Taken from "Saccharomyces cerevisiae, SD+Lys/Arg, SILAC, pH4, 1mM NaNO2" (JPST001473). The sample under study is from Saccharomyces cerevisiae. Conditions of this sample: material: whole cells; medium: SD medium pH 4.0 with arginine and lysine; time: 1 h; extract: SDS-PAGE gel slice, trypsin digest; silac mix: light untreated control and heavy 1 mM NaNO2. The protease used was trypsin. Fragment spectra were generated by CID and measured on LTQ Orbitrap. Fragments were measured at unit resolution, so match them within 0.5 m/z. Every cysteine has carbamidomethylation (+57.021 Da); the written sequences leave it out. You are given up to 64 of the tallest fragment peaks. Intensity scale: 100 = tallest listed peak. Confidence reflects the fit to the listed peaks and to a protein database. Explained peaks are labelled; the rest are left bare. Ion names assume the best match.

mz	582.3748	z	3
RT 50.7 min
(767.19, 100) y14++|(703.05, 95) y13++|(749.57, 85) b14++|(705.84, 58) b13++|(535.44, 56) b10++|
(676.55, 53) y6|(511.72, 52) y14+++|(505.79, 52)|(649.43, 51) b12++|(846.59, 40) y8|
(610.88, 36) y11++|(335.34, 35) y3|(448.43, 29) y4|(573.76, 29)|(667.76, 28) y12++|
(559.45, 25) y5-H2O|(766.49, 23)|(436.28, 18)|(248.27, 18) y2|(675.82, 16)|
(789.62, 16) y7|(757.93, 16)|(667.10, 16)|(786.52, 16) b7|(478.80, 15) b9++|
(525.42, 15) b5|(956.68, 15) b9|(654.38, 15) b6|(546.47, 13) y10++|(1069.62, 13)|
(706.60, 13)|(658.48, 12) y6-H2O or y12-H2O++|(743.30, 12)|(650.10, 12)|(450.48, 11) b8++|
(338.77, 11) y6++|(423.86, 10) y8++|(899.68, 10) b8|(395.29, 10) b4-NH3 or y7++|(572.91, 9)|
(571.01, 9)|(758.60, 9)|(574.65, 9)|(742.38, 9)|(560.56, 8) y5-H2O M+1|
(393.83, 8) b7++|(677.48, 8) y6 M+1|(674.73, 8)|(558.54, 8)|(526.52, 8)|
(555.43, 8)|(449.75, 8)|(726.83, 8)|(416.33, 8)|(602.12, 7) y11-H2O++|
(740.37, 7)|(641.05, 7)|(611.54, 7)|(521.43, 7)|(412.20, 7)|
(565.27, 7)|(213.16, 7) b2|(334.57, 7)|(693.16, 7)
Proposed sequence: VLQALEK(+4)IGIVEISPK(+4) [0.99]
Chemical formula: C80H133[2H]8N19O23 | Monoisotopic mass: 1744.0950 Da | Share of listed intensity explained: 72% | Bond coverage: 12 of 15 | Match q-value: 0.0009 | Neutral mass: 1744.103 Da | Residues whose order the peaks leave open: V1-L2, V11-E12, P15-K16